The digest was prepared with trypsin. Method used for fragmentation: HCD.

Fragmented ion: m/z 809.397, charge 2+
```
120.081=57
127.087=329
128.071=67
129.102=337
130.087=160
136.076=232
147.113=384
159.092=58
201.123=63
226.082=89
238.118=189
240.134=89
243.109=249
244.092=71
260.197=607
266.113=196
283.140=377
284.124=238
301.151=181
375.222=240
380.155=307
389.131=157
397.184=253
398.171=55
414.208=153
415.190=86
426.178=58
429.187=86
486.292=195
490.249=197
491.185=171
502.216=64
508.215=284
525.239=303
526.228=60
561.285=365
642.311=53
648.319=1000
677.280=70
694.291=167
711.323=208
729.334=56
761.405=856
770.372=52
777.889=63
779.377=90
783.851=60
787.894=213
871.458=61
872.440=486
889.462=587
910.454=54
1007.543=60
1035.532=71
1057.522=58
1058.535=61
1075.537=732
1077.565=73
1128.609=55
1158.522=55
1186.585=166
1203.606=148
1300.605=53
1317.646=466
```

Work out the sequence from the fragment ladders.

A precursor at m/z 809.397 with charge 2+ means a neutral mass of 1616.779 Da.

y ions: C-terminus first, starting mass water plus a proton (19.018):
y1 147.113: +128.095 = K
y2 260.197: +113.084 = L/I
y3 375.222: +115.025 = D
y4 490.249: +115.027 = D
y5 561.285: +71.036 = A
y6 648.319: +87.034 = S
y7 761.405: +113.086 = L/I
y8 889.462: +128.057 = Q
y9 1075.537: +186.075 = W
y10 1203.606: +128.069 = Q
y11 1317.646: +114.040 = N
Subtracting the last y ion from MH+: 300.14 = maybe H + Y, or N + W; order not shown

b ions: N-terminus first, starting mass one proton (1.007):
b ion 301.151: +300.144 = a gap, not read here
b ion 415.190: +114.039 = N
b ion 729.334: +314.144 = maybe Q + W; order not shown
b ion 1057.522: +328.188 = a gap, not read here

Putting the steps together: [300.144]NQWQLSADDLK. This is not a full sequence. L is written for L/I.

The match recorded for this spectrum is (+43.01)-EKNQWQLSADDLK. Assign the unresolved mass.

The gap of 300.144 is (+43.01)-EK, calculated 300.143.
Peptide mass: 1616.779 Da (calculated).

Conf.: 99%
Peak assignments: {"y6": 648.319, "y7": 761.405, "y9": 1075.537, "y2": 260.197, "y8": 889.462, "y8-NH3": 872.440, "y11": 1317.646, "y1": 147.113, "b2-H2O": 283.140, "y5": 561.285, "y1-H2O": 129.102, "b4-H2O": 525.239, "b3-H2O": 397.184, "internal-NQ": 243.109, "y3": 375.222, "b2-NH3": 284.124, "b5-H2O": 711.323, "y4": 490.249, "b2": 301.151, "y10-NH3": 1186.585, "y1-NH3": 130.087, "internal-SADD": 389.131, "y10": 1203.606, "internal-NQW": 429.187, "b3": 415.190, "internal-LS": 201.123, "y9-NH3": 1058.535, "y8-H2O": 871.458, "b4-NH3": 526.228, "imm(W)": 159.092, "b8": 1057.522, "b5": 729.334, "b3-NH3": 398.171, "y11-NH3": 1300.605}